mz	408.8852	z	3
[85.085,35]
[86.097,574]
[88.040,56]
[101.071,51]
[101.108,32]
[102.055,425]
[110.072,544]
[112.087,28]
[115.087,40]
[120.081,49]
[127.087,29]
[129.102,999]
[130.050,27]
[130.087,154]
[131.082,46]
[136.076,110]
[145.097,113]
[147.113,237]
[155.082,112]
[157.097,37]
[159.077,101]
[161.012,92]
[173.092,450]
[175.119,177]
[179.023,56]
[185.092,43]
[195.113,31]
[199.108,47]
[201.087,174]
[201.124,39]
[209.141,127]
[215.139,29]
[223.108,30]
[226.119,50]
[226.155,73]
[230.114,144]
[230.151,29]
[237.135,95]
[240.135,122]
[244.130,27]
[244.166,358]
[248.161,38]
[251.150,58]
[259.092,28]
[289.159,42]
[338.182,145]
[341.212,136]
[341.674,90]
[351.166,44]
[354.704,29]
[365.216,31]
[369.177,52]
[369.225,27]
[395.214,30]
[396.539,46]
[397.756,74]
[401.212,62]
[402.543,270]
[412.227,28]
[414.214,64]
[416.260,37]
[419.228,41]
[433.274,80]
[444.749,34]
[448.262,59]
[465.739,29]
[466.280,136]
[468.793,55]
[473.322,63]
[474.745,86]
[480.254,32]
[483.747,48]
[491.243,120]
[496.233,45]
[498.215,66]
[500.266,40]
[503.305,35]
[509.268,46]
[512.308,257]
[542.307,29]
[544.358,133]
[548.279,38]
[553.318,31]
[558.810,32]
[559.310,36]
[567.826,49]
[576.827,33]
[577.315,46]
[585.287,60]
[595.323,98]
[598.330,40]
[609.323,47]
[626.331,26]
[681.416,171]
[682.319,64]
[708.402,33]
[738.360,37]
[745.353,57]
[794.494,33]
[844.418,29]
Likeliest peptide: HVMQLEKDPK (85%); EKEEIEKYR as its M+1 isotope (10%)
PTMs: none
Formula: C53H89N15O16S
Precursor error: +0.4 ppm
Share of listed intensity explained: 41%
Bonds covered: 6 of 9
Neutral mass: 1223.634 Da
Order not fixed by the main ion series: H1-V2, M3-Q4, K7-D8
Labelled peaks (best match): imm. L/I at 86.097; imm. D at 88.040; imm. Q at 101.071; imm. K at 101.108; imm. E at 102.055; imm. H at 110.072; y1-H2O at 129.102; y1-NH3 at 130.087; y1 at 147.113; a2 at 209.141; y2-H2O at 226.155; b2 at 237.135; y2 at 244.166; b8(2+) at 491.243; b4 at 496.233; b5 at 609.323; b6 at 738.360
Likely co-fragmented peptide: AESAALHAGLRK (3+, m/z 408.57): b2 at 201.087; y4 at 473.322; y5 at 544.358; y6 at 681.416; y7 at 794.494

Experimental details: The study covers Homo sapiens and Mus musculus. Enzymatic digestion was performed using trypsin. Analysis was carried out on Q Exactive.